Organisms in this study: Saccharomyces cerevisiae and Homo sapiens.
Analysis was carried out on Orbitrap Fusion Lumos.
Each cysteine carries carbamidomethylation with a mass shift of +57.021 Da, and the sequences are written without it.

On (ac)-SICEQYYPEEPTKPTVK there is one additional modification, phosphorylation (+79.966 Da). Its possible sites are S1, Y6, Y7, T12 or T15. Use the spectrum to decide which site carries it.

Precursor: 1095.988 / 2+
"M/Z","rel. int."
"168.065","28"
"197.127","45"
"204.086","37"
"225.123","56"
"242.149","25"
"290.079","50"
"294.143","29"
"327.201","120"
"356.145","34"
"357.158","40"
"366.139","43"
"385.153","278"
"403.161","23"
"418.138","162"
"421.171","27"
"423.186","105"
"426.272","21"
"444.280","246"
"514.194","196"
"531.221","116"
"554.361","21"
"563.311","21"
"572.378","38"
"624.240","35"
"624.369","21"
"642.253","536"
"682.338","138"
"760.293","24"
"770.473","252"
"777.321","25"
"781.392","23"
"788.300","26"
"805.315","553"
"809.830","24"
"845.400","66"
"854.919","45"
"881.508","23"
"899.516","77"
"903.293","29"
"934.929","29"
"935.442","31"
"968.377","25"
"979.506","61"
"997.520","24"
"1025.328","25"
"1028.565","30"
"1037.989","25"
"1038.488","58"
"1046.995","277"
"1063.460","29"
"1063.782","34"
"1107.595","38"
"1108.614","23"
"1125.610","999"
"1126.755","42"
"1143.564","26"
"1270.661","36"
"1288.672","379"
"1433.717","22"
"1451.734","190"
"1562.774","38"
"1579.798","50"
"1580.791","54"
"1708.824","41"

The ions y14++ at 854.919, y12 at 1451.734 and y13 at 1579.798 fit S1 and not Y6. S1, not Y7, is consistent with y11 at 1288.672, y12 at 1451.734 and y13 at 1579.798. Evidence: y7 at 770.473, y10 at 1125.610 and y11 at 1288.672. Fits S1. Does not fit T12. S1 carries the modification: (ac)-S(ph)ICEQYYPEEPTKPTVK.

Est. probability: 99%
Interpreted peaks: 1125.610 y10 | 805.315 b6-H3PO4 | 642.253 b5-H3PO4 | 1288.672 y11 | 385.153 b3-H3PO4 | 1046.995 p-H3PO4++ | 770.473 y7 | 444.280 y4 | 514.194 b4-H3PO4 | 1451.734 y12 | 418.138 int CEQ | 682.338 int PEEPTK | 327.201 int PTK | 531.221 int ICEQ | 899.516 y8 | 225.123 b2-H3PO4 | 1580.791 y13 iso1 | 290.079 int CE | 1579.798 y13 | 854.919 y14++ | 1708.824 y14 | 1107.595 y10-H2O | 1562.774 y13-NH3 | 572.378 y5 | 1270.661 y11-H2O | 356.145 int PEE | 935.442 y15++ iso1 | 1028.565 y9 | 934.929 y15++ | 903.293 b6 | 421.171 int EQY | 968.377 b7-H3PO4 | 403.161 int ICE | 881.508 y8-H2O | 1108.614 y10-H2O iso1 | 781.392 y13-H2O++ | 1433.717 y12-H2O | 554.361 y5-H2O | 624.369 int PTKPTV | 563.311 y10++ | 426.272 y4-H2O